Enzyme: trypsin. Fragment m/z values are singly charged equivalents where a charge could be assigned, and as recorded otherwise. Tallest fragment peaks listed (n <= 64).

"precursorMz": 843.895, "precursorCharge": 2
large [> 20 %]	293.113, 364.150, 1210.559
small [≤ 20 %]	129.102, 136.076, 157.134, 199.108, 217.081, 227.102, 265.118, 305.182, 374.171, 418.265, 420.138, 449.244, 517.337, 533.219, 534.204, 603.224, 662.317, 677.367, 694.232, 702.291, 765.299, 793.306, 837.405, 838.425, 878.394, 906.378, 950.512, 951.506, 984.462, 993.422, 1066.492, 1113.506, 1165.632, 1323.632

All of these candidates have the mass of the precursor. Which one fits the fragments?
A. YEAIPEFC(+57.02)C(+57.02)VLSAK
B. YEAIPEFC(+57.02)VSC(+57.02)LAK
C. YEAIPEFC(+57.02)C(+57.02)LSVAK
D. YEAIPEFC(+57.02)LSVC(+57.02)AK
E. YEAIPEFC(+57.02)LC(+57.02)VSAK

The answer is A. Count the b and y ions that match: 12 for A, 9 for B, 10 for C, 9 for D and 10 for E.

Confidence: confident
Marked peaks:
305.182  y(3)
418.265  y(4)
517.337  y(5)
677.367  y(6)
837.405  y(7)
984.462  y(8)
1113.506  y(9)
1210.559  y(10)
1323.632  y(11)
662.317  y(11)++
293.113  b(2)
364.150  b(3)
129.102  y(1)-H2O
265.118  a(2)
199.108  internal PE-CO
227.102  internal PE
374.171  internal PEF
420.138  internal C(+57.02)C(+57.02)V
533.219  internal C(+57.02)C(+57.02)VL
534.204  internal PEFC(+57.02)
694.232  internal PEFC(+57.02)C(+57.02)
793.306  internal PEFC(+57.02)C(+57.02)V
136.076  imm(Y)